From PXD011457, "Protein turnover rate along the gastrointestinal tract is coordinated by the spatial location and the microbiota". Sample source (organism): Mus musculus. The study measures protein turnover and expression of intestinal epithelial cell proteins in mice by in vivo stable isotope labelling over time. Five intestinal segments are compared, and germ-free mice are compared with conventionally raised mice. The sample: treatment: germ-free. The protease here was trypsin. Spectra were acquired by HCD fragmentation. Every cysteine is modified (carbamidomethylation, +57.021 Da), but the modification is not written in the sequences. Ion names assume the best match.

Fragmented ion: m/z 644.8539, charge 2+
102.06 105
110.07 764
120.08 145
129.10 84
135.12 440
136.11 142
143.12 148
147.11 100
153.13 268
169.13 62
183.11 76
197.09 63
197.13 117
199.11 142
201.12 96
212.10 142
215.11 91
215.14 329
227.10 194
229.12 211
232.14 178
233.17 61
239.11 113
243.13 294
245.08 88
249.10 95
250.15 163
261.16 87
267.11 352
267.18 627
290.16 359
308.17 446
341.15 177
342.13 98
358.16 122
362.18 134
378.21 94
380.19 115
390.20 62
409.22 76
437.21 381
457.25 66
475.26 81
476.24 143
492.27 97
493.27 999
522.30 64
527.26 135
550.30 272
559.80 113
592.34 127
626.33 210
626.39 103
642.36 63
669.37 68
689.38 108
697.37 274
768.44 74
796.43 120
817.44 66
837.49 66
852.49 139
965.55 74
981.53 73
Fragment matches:
- 153.13: y1
- 267.18: y2
- 493.27: y4
- 592.34: y5
- 852.49: y7
- 981.53: y8
- 559.80: y9++
- 308.17: b3
- 437.21: b4
- 550.30: b5
- 697.37: b6
- 796.43: b7
- 135.12: y1-H2O
- 136.11: y1-NH3
- 250.15: y2-NH3
- 378.21: y3-H2O
- 475.26: y4-H2O
- 476.24: y4-NH3
- 290.16: b3-H2O
- 143.12: a2
- 409.22: a4
- 522.30: a5
- 669.37: a6
- 768.44: a7
- 169.13: VP-CO internal
- 197.13: VP internal
- 199.11: PE-CO internal
- 215.14: EL-CO internal
- 227.10: PE internal
- 233.17: LF-CO internal
- 239.11: HE-CO internal
- 243.13: EL internal
- 249.10: HE-H2O internal
- 261.16: LF internal
- 267.11: HE internal
- 341.15: PEN internal
- 362.18: IHE-H2O internal
- 380.19: IHE internal
- 390.20: ELF internal
- 527.26: HELF internal
- 102.06: immonium E
- 110.07: immonium H
- 120.08: immonium F
Sequence: GIHELFVPENK[+6.0201]
Estimated probability: 99%
Lower-ranked matches: n/a
Precursor mass error: +1.1 ppm; Backbone bonds with an ion: 8 of 10; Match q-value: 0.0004; Order not fixed by the main ion series: G1-I2, P8-E9